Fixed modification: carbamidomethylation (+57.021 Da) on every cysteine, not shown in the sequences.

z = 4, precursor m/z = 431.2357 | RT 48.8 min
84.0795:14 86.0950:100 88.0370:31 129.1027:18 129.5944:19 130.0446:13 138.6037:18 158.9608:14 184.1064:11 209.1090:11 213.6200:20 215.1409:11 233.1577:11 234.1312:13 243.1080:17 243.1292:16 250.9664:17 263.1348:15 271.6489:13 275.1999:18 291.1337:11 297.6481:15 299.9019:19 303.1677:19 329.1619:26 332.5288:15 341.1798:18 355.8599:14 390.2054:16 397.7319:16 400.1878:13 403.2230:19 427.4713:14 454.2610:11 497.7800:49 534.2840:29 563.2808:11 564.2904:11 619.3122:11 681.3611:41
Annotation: 534.2840 y5; 341.1798 y6 2+ +F; 454.2610 y8 2+ +LL; 497.7800 y9 2+ +S; 271.6489 b5 2+; 329.1619 b6 2+ +D; 129.1027 y1-H2O; 129.5944 y2-NH3 2+; 234.1312 b4-H2O 2+; 263.1348 b5-NH3 2+; 84.0795 imm(K-NH3); 86.0950 imm(L/I)
Best candidate: NKLEGDASLLFGSDKK - 0.90
PTMs: none
Formula: C75H124N20O26
Theoretical neutral mass: 1720.8996 Da
Error: +8.2 ppm
Residues the ladder does not order: N1-G5, G12-K16

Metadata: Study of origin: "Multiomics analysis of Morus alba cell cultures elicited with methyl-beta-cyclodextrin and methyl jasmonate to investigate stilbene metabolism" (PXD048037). Taxon: Morus alba. Digestion of the proteins employed trypsin. Fragmentation: CID; instrument: 6550 iFunnel Q-TOF LC/MS.